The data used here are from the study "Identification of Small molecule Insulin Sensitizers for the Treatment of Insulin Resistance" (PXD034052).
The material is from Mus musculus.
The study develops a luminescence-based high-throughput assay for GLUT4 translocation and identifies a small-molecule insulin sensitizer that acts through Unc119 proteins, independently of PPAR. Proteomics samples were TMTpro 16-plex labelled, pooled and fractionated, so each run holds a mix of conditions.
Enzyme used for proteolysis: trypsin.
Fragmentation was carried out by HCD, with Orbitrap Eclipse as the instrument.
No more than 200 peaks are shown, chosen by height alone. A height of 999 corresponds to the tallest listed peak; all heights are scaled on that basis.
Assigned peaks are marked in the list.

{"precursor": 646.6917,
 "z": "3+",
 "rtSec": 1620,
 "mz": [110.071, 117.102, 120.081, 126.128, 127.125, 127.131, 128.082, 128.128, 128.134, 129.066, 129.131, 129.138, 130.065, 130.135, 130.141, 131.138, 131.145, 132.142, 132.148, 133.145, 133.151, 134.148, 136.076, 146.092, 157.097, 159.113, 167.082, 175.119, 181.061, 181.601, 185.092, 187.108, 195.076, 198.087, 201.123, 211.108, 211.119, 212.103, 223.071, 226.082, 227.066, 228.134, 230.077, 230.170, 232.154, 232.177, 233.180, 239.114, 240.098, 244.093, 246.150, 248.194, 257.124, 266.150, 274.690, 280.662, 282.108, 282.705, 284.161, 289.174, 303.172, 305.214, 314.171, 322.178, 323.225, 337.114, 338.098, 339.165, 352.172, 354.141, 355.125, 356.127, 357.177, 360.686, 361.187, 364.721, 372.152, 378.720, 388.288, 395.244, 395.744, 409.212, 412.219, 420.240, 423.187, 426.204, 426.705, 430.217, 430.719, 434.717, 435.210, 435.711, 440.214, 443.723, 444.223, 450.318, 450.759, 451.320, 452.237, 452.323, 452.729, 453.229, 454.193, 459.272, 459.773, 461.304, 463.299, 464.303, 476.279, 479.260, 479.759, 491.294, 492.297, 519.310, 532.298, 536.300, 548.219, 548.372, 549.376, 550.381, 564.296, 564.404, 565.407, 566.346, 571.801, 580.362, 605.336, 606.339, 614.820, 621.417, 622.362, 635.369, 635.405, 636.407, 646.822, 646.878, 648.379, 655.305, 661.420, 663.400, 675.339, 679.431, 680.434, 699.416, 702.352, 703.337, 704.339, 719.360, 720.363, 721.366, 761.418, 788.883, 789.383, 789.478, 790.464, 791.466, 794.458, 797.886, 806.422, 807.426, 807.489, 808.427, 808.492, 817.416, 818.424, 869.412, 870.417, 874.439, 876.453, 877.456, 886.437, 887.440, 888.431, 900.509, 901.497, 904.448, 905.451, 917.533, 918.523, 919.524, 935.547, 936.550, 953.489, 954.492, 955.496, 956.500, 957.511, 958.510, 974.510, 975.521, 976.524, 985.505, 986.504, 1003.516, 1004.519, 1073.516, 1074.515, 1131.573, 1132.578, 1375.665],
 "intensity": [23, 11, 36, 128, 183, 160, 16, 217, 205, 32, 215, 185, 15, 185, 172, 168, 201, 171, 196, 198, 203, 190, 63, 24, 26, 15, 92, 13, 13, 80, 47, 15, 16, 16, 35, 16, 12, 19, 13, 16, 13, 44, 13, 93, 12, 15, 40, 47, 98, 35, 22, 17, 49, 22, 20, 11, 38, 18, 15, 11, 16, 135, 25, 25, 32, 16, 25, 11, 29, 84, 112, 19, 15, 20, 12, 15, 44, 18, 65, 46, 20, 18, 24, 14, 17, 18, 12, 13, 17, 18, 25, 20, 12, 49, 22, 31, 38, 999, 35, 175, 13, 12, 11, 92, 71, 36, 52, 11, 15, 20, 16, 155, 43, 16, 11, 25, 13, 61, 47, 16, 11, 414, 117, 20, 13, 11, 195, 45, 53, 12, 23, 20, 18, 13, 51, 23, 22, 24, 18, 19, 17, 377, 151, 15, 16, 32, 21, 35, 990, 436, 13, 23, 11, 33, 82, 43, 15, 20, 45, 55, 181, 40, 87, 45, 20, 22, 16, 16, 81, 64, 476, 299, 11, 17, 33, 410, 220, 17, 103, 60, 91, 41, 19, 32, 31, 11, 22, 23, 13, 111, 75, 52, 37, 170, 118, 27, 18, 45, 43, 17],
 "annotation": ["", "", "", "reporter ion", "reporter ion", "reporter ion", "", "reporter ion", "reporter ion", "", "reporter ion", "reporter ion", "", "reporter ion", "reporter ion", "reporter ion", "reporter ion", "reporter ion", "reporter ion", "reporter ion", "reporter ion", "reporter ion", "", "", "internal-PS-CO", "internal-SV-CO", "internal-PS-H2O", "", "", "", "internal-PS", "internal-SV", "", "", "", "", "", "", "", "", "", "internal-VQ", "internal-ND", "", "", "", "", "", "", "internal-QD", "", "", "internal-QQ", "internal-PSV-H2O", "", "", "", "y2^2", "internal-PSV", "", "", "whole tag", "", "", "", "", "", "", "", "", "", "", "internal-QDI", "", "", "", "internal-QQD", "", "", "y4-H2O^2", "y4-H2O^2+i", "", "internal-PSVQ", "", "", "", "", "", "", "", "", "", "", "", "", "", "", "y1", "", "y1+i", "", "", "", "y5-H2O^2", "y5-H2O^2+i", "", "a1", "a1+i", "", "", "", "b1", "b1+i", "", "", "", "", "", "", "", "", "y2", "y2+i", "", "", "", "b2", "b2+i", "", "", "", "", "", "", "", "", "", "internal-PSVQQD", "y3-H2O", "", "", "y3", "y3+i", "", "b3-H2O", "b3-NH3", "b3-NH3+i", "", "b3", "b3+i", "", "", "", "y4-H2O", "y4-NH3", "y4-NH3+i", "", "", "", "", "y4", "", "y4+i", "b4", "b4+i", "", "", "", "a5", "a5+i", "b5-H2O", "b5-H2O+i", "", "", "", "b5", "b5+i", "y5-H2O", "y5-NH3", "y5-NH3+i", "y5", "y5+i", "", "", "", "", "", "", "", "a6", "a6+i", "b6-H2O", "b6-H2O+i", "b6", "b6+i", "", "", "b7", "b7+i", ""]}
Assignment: (tmtpro)-WNDPSVQQDIK(tmtpro) (secure, 99%)
Mods: a TMTpro tag on the N-terminus and a TMTpro tag on K11
Molecular formula: C74[13C]14H138N18[15N]4O26
Monoisotopic mass: 1937.0504 Da
Bond coverage: 10 of 10
Protein's organism: Mus musculus
Order not fixed by the main ion series: none